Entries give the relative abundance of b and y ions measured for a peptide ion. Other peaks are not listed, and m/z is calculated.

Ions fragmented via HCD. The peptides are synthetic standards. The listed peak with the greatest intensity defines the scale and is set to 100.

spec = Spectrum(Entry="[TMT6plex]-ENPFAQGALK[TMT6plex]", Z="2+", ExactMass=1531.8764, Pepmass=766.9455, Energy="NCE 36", ions=[(359.213,90,"b(1)"),(376.276,80,"y(1)"),(473.256,100,"b(2)"),(489.360,33,"y(2)"),(530.821,4,"y(8)++"),(560.397,15,"y(3)"),(570.308,16,"b(3)"),(587.843,1,"y(9)++"),(617.418,52,"y(4)"),(717.377,24,"b(4)"),(745.477,24,"y(5)"),(788.414,23,"b(5)"),(816.514,26,"y(6)"),(916.473,15,"b(6)"),(963.582,7,"y(7)"),(973.494,9,"b(7)"),(1044.531,12,"b(8)"),(1060.635,31,"y(8)"),(1157.615,7,"b(9)"),(1174.678,8,"y(9)")])

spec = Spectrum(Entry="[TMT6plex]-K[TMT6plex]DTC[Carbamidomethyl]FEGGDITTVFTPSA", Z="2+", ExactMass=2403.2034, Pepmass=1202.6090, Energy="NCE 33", ions=[(177.087,5,"y(2)"),(274.140,45,"y(3)"),(375.187,11,"y(4)"),(587.428,5,"b(1)"),(702.455,11,"b(2)"),(734.861,100,"b(9)++"),(791.403,46,"b(10)++"),(803.503,2,"b(3)"),(841.927,40,"b(11)++"),(892.451,38,"b(12)++"),(941.985,20,"b(13)++"),(963.533,2,"b(4)"),(1015.519,11,"b(14)++"),(1066.043,5,"b(15)++"),(1110.602,3,"b(5)"),(1239.644,8,"b(6)"),(1296.666,2,"b(7)"),(1353.687,2,"b(8)"),(1468.714,10,"b(9)"),(1581.798,2,"b(10)"),(1682.846,1,"b(11)"),(1882.962,1,"b(13)")])

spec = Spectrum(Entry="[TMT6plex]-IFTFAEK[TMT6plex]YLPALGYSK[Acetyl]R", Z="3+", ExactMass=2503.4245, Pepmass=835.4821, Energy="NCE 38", ions=[(175.119,30,"y(1)"),(343.254,51,"b(1)"),(345.224,2,"y(2)"),(432.257,6,"y(3)"),(490.323,18,"b(2)"),(591.370,14,"b(3)"),(595.320,3,"y(4)"),(648.392,48,"b(7)++"),(652.341,16,"y(5)"),(729.924,68,"b(8)++"),(738.439,10,"b(4)"),(765.425,9,"y(6)"),(783.964,21,"y(11)++"),(786.466,67,"b(9)++"),(809.476,9,"b(5)"),(834.992,4,"b(10)++"),(848.485,5,"y(12)++"),(870.510,14,"b(11)++"),(884.004,9,"y(13)++"),(927.052,7,"b(12)++"),(933.515,100,"y(8)"),(938.518,12,"b(6)"),(955.563,16,"b(13)++"),(957.538,9,"y(14)++"),(1008.062,16,"y(15)++"),(1046.599,20,"y(9)"),(1080.611,3,"b(15)++"),(1081.596,23,"y(16)++"),(1165.664,8,"b(16)++"),(1209.663,12,"y(10)")])

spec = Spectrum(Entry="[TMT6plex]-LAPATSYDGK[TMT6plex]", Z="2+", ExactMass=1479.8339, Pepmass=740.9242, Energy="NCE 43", ions=[(343.254,100,"b(1)"),(376.276,9,"y(1)"),(414.291,44,"b(2)"),(433.297,58,"y(2)"),(511.344,3,"b(3)"),(548.324,9,"y(3)"),(582.381,4,"b(4)"),(683.429,2,"b(5)"),(711.387,5,"y(4)"),(770.461,1,"b(6)"),(798.419,6,"y(5)"),(899.467,4,"y(6)"),(970.504,2,"y(7)"),(1048.551,2,"b(8)"),(1067.557,7,"y(8)"),(1138.594,2,"y(9)")])

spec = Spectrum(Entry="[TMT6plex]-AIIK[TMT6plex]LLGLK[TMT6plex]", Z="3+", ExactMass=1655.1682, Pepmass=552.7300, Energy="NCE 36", ions=[(301.207,42,"b(1)"),(376.276,41,"y(1)"),(414.291,41,"b(2)"),(442.820,57,"b(4)++"),(489.360,17,"y(2)"),(499.362,80,"b(5)++"),(527.375,22,"b(3)"),(546.381,100,"y(3)"),(555.904,78,"b(6)++"),(565.407,36,"y(6)++"),(584.415,35,"b(7)++"),(621.949,45,"y(7)++"),(640.957,24,"b(8)++"),(659.465,58,"y(4)"),(678.491,46,"y(8)++"),(772.549,36,"y(5)"),(884.633,3,"b(4)"),(997.717,7,"b(5)"),(1110.802,5,"b(6)"),(1129.807,4,"y(6)"),(1167.823,5,"b(7)"),(1280.907,2,"b(8)")])

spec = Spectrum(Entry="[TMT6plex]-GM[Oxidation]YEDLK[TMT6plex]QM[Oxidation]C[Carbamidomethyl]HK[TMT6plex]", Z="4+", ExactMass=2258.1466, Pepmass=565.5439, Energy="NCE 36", ions=[(257.171,44,"y(2)++"),(287.192,7,"b(1)"),(337.186,17,"y(3)++"),(376.276,100,"y(1)"),(410.704,8,"y(4)++"),(434.227,33,"b(2)"),(435.911,3,"y(6)+++"),(473.605,15,"y(7)+++"),(474.733,2,"y(5)++"),(511.948,3,"y(8)+++"),(513.335,76,"y(2)"),(597.290,19,"b(3)"),(609.316,3,"y(10)+++"),(653.362,13,"y(6)++"),(656.355,36,"b(7)++"),(673.365,41,"y(3)"),(709.904,2,"y(7)++"),(720.384,14,"b(8)++"),(726.333,7,"b(4)"),(767.418,4,"y(8)++"),(793.902,2,"b(9)++"),(820.401,5,"y(4)"),(841.360,29,"b(5)"),(942.446,2,"b(11)++"),(948.459,2,"y(5)"),(954.444,2,"b(6)")])

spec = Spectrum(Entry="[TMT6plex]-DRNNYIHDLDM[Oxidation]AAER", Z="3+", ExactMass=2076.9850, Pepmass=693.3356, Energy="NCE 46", ions=[(175.119,100,"y(1)"),(251.153,15,"b(2)++"),(304.162,7,"y(2)"),(308.174,12,"b(3)++"),(345.197,24,"b(1)"),(365.196,47,"b(4)++"),(375.199,10,"y(3)"),(411.195,2,"y(7)++"),(446.236,33,"y(4)"),(446.727,41,"b(5)++"),(501.298,6,"b(2)"),(503.269,28,"b(6)++"),(571.799,17,"b(7)++"),(615.341,8,"b(3)"),(629.312,56,"b(8)++"),(685.854,3,"b(9)++"),(729.384,17,"b(4)"),(743.368,13,"b(10)++"),(892.447,16,"b(5)"),(1005.531,9,"b(6)")])

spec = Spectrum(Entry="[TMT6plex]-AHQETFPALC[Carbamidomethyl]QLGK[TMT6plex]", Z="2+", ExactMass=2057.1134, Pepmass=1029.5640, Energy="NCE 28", ions=[(301.207,27,"b(1)"),(376.276,41,"y(1)"),(433.297,44,"y(2)"),(438.266,42,"b(2)"),(546.381,19,"y(3)"),(556.290,3,"b(8)++"),(566.325,36,"b(3)"),(674.440,12,"y(4)"),(692.848,3,"b(10)++"),(695.367,38,"b(4)"),(756.877,3,"b(11)++"),(796.415,32,"b(5)"),(810.935,2,"y(12)++"),(834.471,24,"y(5)"),(879.464,44,"y(13)++"),(943.484,77,"b(6)"),(947.555,12,"y(6)"),(1018.592,7,"y(7)"),(1040.536,5,"b(7)"),(1111.573,10,"b(8)"),(1115.644,100,"y(8)"),(1224.657,13,"b(9)"),(1262.713,20,"y(9)"),(1363.760,22,"y(10)"),(1384.688,4,"b(10)"),(1492.803,13,"y(11)"),(1512.747,5,"b(11)"),(1620.862,8,"y(12)"),(1625.831,7,"b(12)"),(1757.921,4,"y(13)")])

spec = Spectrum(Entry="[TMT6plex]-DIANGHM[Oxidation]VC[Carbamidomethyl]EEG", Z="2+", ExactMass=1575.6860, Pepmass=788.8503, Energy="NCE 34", ions=[(334.124,2,"y(3)"),(345.197,13,"b(1)"),(419.224,100,"b(6)++"),(458.281,10,"b(2)"),(492.742,86,"b(7)++"),(494.155,9,"y(4)"),(529.318,12,"b(3)"),(542.276,28,"b(8)++"),(622.292,10,"b(9)++"),(643.361,16,"b(4)"),(686.813,10,"b(10)++"),(700.383,40,"b(5)"),(751.334,9,"b(11)++"),(837.442,25,"b(6)"),(984.477,6,"b(7)"),(1083.545,2,"b(8)")])

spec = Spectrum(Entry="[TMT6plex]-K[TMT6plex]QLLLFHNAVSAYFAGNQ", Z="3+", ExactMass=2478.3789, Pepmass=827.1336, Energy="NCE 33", ions=[(147.076,71,"y(1)"),(261.119,42,"y(2)"),(294.218,3,"b(1)++"),(318.141,18,"y(3)"),(389.178,20,"y(4)"),(414.789,5,"b(3)++"),(471.331,9,"b(4)++"),(527.873,17,"b(5)++"),(536.246,12,"y(5)"),(587.428,8,"b(1)"),(601.407,27,"b(6)++"),(669.937,45,"b(7)++"),(715.487,2,"b(2)"),(726.958,70,"b(8)++"),(762.477,100,"b(9)++"),(812.011,91,"b(10)++"),(828.571,3,"b(3)"),(855.527,42,"b(11)++"),(891.046,53,"b(12)++"),(941.655,11,"b(4)"),(972.577,65,"b(13)++"),(1046.111,21,"b(14)++"),(1054.739,12,"b(5)"),(1081.630,15,"b(15)++"),(1110.141,9,"b(16)++"),(1167.162,9,"b(17)++"),(1201.807,14,"b(6)"),(1338.866,5,"b(7)")])

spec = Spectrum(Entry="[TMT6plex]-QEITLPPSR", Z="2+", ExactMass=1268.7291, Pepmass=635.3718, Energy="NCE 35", ions=[(175.119,69,"y(1)"),(262.151,3,"y(2)"),(358.229,45,"b(1)"),(359.204,11,"y(3)"),(456.257,83,"y(4)"),(487.271,73,"b(2)"),(569.341,16,"y(5)"),(600.355,42,"b(3)"),(670.388,28,"y(6)"),(701.403,100,"b(4)"),(783.472,32,"y(7)"),(814.487,73,"b(5)"),(911.540,2,"b(6)"),(912.515,32,"y(8)"),(1095.625,9,"b(8)")])

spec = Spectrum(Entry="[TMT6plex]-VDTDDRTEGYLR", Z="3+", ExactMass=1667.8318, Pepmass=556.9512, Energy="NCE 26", ions=[(175.119,4,"y(1)"),(444.266,8,"b(2)"),(447.743,12,"y(7)++"),(466.238,3,"b(6)++"),(505.257,100,"y(8)++"),(508.288,3,"y(4)"),(581.283,3,"b(8)++"),(609.794,1,"b(9)++"),(613.294,14,"y(10)++"),(637.330,1,"y(5)"),(660.340,47,"b(4)"),(670.807,1,"y(11)++"),(691.325,4,"b(10)++"),(738.378,2,"y(6)"),(747.867,7,"b(11)++"),(775.367,4,"b(5)")])

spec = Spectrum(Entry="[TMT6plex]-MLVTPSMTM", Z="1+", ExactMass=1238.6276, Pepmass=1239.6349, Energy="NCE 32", ions=[(251.106,2,"y(2)"),(361.211,35,"b(1)"),(382.146,1,"y(3)"),(474.295,73,"b(2)"),(566.231,12,"y(5)"),(573.363,99,"b(3)"),(667.279,6,"y(6)"),(674.411,100,"b(4)"),(858.496,15,"b(6)"),(989.536,9,"b(7)"),(1090.584,7,"b(8)")])

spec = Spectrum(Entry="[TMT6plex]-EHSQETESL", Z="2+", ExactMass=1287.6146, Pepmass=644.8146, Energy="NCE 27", ions=[(132.102,6,"y(1)"),(219.134,22,"y(2)"),(348.177,5,"y(3)"),(356.185,8,"b(4)++"),(420.706,36,"b(5)++"),(449.224,8,"y(4)"),(471.230,40,"b(6)++"),(496.272,12,"b(2)"),(535.751,100,"b(7)++"),(579.267,64,"b(8)++"),(583.304,7,"b(3)"),(711.362,15,"b(4)"),(840.405,22,"b(5)"),(941.453,9,"b(6)"),(1070.495,12,"b(7)")])